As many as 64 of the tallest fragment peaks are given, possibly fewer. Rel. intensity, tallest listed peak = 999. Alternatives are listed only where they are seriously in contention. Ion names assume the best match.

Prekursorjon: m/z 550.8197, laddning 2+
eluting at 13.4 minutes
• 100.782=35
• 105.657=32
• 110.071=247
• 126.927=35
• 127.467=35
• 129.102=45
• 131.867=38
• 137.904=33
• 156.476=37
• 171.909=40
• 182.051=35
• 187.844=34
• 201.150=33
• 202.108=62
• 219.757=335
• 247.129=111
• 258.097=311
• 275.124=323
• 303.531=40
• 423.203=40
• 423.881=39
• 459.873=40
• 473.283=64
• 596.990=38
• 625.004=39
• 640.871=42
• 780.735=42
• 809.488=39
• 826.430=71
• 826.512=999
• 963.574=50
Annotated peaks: {"y7+": 826.512, "y8+ +H": 963.574, "b2+ +HH": 275.124, "y7-NH3+": 809.488, "y8-H2O++": 473.283, "a2+": 247.129, "imm(H)": 110.071}
Leading candidate: HHAELLKPR (confidence 0.85); else anything else (confidence 0.15)
Theoretical neutral mass: 1099.6251 Da; Precursor error: -0.2 ppm; Bond coverage: 2 of 8; Source protein: Prickle-like protein 1 (PRICKLE1, Q96MT3); Location: 182-190; Species: Homo sapiens; Observed mass: 1099.625 Da; Order not fixed by the main ion series: A3-R9

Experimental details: The sample was prepared from Homo sapiens. Conditions of this sample: material: ancient dental calculus. The protein sample was treated with trypsin for digestion.